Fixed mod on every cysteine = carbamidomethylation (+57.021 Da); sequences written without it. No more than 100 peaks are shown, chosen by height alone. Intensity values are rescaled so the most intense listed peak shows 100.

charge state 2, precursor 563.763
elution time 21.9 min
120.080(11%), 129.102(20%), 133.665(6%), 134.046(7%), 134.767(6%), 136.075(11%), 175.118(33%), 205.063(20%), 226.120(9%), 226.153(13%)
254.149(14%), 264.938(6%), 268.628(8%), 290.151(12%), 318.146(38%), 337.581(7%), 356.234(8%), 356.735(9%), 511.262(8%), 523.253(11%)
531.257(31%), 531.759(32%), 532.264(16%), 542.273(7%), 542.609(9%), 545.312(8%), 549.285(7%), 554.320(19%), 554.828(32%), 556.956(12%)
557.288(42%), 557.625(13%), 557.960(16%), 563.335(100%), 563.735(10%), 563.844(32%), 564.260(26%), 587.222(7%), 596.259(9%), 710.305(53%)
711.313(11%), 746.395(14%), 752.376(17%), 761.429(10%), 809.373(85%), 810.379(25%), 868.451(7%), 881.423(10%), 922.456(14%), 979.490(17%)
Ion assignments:
  175.118 y1 +R
  596.259 y4 +EYE
  710.305 y5 +N
  809.373 y6 +V
  922.456 y7 +I
  205.063 b2 +M(ox)G
  318.146 b3 +I
  531.257 b5 +VN
  254.149 b3-CH4SO
  290.151 a3
  531.759 precursor-CH4SO^2
  136.075 Y immonium
  532.264 precursor-CH4SO^2 iso1
  711.313 y5 iso1
  810.379 y6 iso1
Hits:
#1 M(ox)GIVNEYER (confidence 99%)
PTMs: oxidation on M1 | Elemental formula: C47H75N13O17S | Calculated mass: 1125.5125 Da | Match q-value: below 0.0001 | Protein: Ubiquitin-like modifier-activating enzyme 5 (uba-5, P91430) | Organism: Caenorhabditis elegans | Stretches of unproven order: M1-G2, E6-E8

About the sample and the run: Source species: Caenorhabditis elegans. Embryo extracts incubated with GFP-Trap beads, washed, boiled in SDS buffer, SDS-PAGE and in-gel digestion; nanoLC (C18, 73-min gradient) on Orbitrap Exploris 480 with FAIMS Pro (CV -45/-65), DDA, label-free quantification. Sample conditions: material: embryos; treatment: heat stress (26 °C); extract: GFP-Trap immunoprecipitation. Proteolytic enzyme: trypsin. Mass spectrometer Orbitrap Exploris 480, fragmentation HCD.